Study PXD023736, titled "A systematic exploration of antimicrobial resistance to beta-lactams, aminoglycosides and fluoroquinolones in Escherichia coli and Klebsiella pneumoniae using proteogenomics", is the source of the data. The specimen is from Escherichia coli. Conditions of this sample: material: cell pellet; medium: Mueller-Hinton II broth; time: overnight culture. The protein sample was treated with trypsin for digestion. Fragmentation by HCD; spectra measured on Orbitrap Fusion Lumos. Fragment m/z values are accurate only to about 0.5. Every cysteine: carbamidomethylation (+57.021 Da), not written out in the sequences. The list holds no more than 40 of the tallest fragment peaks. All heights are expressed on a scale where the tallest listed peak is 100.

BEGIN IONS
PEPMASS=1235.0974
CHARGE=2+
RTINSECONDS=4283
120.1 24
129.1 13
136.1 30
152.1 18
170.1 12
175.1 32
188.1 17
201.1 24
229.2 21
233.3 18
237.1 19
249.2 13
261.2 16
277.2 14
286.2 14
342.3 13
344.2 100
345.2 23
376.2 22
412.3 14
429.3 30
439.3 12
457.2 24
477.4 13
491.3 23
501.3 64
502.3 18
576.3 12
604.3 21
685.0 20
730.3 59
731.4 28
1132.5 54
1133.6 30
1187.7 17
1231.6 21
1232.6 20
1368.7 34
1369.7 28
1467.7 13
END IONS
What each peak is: 120.1 is Imm-F | 136.1 is Imm-Y | 175.1 is y1 | 201.1 is a2 | 229.2 is b2 | 344.2 is b3 | 429.3 is a4 | 439.3 is b4-H2O | 457.2 is b4 | 501.3 is y3 | 502.3 is y3 isotope | 576.3 is a5 | 604.3 is b5 | 685.0 is y11 2+ | 730.3 is y5 | 731.4 is y5 isotope | 1132.5 is y9 | 1133.6 is y9 isotope | 1231.6 is y10 | 1232.6 is y10 isotope | 1368.7 is y11 | 1369.7 is y11 isotope | 1467.7 is y12
Suggested sequence: LDDLFIDGLVHVSSLDNDYYR
Match probability: 99%
Alternative assignments: none in contention
Modified residues: none
Chemical formula: C111H165N27O37
Theoretical neutral mass: 2468.1860 Da
Mass error: -2.3 ppm
Explained intensity: 72%
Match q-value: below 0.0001
From protein: Ribonuclease R (rnr, P21499)
Measured neutral mass: 2468.180 Da
Residues whose order the peaks leave open: L1-D2, I6-L9, S13-D16, N17-D18